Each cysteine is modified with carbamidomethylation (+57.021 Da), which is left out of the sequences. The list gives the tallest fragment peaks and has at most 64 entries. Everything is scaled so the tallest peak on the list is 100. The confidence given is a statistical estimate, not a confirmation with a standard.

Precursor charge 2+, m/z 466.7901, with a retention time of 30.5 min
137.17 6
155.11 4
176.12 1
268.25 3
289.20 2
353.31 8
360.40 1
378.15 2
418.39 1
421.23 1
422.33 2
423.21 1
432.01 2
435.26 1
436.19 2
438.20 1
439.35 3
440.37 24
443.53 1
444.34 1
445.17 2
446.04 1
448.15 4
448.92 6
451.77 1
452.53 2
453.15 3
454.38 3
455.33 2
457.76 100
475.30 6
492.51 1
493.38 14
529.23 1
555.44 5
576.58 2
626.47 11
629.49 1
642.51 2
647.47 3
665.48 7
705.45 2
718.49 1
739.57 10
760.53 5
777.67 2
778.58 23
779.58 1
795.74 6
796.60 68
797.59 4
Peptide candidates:
* K[+8.0142]GLADTALK[+8.0142]	99%
Mass error: -1.8 ppm | Explained intensity: 80% | Bond coverage: 7 of 8
Fragment ions: 457.76 = prec-H2O^2+, 796.60 = y8, 440.37 = y4, 778.58 = b8, 493.38 = b5, 626.47 = y6, 739.57 = y7, 665.48 = b7, 475.30 = b5-H2O, 137.17 = y1-H2O, 555.44 = y5, 760.53 = b8-H2O, 155.11 = y1, 797.59 = y8 iso1, 647.47 = b7-H2O, 268.25 = y2, 422.33 = y4-H2O

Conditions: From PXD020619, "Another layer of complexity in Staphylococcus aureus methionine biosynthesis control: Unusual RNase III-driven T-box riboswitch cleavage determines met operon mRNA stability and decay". Material from Staphylococcus aureus subsp. aureus str. Newman was analysed. The peptides result from digestion with trypsin. Fragmentation: CID. The fragment scans are low resolution (about ±0.5 m/z).